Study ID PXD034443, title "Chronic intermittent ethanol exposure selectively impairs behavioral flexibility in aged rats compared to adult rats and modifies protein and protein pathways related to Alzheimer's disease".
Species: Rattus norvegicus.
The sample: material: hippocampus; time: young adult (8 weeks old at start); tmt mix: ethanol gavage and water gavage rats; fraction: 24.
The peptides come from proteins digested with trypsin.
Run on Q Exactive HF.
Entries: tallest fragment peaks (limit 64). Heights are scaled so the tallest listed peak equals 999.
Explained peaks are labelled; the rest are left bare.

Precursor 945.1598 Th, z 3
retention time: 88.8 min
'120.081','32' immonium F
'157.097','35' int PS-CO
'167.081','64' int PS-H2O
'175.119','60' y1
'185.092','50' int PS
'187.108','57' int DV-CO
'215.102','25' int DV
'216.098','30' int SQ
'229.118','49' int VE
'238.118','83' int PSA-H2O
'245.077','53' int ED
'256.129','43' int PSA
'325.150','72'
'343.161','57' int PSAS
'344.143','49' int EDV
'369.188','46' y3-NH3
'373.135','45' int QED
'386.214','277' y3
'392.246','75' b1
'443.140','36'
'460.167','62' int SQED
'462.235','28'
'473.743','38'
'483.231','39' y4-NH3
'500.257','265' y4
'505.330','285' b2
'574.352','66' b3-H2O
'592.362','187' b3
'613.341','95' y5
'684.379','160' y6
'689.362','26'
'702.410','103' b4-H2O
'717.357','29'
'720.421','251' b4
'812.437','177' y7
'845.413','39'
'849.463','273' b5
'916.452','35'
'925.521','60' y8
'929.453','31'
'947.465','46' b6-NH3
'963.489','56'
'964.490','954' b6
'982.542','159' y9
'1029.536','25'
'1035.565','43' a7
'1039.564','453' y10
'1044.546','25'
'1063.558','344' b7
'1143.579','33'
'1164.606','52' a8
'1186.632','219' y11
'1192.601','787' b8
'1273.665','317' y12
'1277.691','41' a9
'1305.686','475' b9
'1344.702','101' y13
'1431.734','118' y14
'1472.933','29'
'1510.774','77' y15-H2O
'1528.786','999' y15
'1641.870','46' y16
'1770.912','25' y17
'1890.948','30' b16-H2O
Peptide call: (+304.21)-SISQEDVELPSASFGGLQALNPNR (99%)
Modifications: a TMTpro tag on the N-terminus; Formula: C116[13C]7H198N32[15N]2O42; Calculated monoisotopic mass: 2832.4578 Da; Precursor mass error: -0.1 ppm; Matched intensity: 94%; Cleavages seen: 22 of 23; From protein: Family with sequence similarity 163, member B (Fam163b, D3Z988); Protein positions: 126-149; Order taken from the database: P22-N23